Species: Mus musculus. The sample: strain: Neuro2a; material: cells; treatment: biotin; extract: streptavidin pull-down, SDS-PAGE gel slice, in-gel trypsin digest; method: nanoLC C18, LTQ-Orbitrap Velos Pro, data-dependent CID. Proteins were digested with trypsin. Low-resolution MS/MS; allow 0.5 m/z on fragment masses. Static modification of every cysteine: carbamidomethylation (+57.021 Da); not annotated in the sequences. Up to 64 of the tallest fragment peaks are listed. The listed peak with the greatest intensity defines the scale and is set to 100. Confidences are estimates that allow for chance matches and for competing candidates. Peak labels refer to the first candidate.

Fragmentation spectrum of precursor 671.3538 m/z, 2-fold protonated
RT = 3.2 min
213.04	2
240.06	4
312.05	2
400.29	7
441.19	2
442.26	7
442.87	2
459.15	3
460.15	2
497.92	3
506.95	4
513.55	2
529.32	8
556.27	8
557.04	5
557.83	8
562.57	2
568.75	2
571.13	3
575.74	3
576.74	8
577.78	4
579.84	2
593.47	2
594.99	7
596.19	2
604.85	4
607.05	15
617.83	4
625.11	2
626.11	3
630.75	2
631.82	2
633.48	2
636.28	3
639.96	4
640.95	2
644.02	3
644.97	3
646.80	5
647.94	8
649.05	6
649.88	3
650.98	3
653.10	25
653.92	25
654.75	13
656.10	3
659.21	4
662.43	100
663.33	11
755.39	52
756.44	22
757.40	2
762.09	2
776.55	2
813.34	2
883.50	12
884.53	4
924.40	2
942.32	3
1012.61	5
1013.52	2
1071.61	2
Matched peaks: 400.29 is y3 | 529.32 is y4 | 755.39 is y6 | 883.50 is y7 | 1012.61 is y8 | 506.95 is y8^2 | 556.27 is y9^2 | 607.05 is y10^2 | 459.15 is b4 | 942.32 is b8 | 441.19 is b4-H2O | 924.40 is b8-H2O | 662.43 is parent-H2O^2 | 756.44 is y6 iso1 | 884.53 is y7 iso1 | 1013.52 is y8 iso1
Likeliest peptide: ETVEKPEEKPR, probability 0.99
Calculated monoisotopic mass: 1340.6936 Da | Error: -0.4 ppm | Explained intensity: 53% | Backbone bonds with an ion: 7 of 10 | Protein match: Protein PRRC2C (Prrc2c, Q3TLH4) | Position in protein: 933-943 | Protein's organism: Mus musculus | Measured neutral mass: 1340.693 Da